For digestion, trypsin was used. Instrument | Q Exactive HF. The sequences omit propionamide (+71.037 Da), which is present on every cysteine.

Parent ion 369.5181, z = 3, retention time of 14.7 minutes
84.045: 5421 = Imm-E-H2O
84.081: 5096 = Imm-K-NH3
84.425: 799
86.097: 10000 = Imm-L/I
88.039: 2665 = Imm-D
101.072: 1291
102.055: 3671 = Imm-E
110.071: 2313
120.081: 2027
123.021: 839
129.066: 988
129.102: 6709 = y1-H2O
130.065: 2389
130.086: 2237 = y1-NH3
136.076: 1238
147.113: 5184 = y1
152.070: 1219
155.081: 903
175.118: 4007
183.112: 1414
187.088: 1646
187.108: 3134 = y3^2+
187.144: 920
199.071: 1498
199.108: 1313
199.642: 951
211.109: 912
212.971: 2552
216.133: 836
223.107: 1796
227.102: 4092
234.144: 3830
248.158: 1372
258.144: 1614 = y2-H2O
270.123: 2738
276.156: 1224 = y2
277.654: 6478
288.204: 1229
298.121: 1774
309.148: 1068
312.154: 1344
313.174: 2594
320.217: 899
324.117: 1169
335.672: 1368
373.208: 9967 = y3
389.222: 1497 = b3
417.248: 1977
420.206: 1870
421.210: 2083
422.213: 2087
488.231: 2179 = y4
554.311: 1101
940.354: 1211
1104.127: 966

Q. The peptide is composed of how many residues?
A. Its length is 9 residues.

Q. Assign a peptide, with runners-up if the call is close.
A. M[Oxidation]KLTEDPEK
Reliability: very high, 99%
Next best: -

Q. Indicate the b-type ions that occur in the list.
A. b3.

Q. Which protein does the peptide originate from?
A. Nicotinate phosphoribosyltransferase (NAPRT, A5PK51), residues 406 to 414 (shared; other genes: 1).

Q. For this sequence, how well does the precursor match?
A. The error is -0.1 ppm, given a calculated m/z of 369.5181.